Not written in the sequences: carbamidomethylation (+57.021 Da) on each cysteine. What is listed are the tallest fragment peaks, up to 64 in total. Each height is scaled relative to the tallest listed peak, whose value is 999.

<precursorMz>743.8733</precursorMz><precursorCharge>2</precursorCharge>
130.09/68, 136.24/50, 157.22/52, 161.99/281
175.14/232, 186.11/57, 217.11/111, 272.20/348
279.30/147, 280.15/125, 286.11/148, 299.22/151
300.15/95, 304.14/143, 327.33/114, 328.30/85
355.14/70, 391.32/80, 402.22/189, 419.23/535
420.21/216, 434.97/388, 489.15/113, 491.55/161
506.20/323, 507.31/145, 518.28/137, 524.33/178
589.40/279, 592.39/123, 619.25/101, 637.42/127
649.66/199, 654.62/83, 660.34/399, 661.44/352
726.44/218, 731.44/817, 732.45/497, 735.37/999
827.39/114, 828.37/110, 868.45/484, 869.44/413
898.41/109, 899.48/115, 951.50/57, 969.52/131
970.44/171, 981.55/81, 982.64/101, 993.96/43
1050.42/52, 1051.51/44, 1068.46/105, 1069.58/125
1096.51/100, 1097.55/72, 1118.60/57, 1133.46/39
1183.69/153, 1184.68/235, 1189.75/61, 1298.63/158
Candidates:
* [Acetyl]-FNSDLHAAAVPFR, likely
Measured neutral mass: 1485.732 Da
Peak identities: y1-H2O (157.22), a1 (161.99), y1 (175.14), b2-H2O (286.11), b2 (304.14), b3 (391.32), y3-NH3 (402.22), y3 (419.23), y8^2+ (434.97), b4-NH3 (489.15), y9^2+ (491.55), b4 (506.20), b4 isotope (507.31), y4 (518.28), y5 (589.40), y11^2+ (592.39), b5 (619.25), y6 (660.34), y7 (731.44), y7 isotope (732.45), b7 (827.39), y8 (868.45), b8 (898.41), b9-H2O (951.50), b9 (969.52), y9 (981.55), b10-H2O (1050.42), b10 (1068.46), y10 (1096.51), y10 isotope (1097.55), y11 (1183.69)

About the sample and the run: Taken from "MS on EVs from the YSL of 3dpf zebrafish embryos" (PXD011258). Source species: Danio rerio. Conditions of this sample: material: extracellular vesicles. Enzyme: trypsin. For these measurements the instrument was LTQ Orbitrap and fragmentation was done by HCD. Fragment tolerance: 0.5 m/z.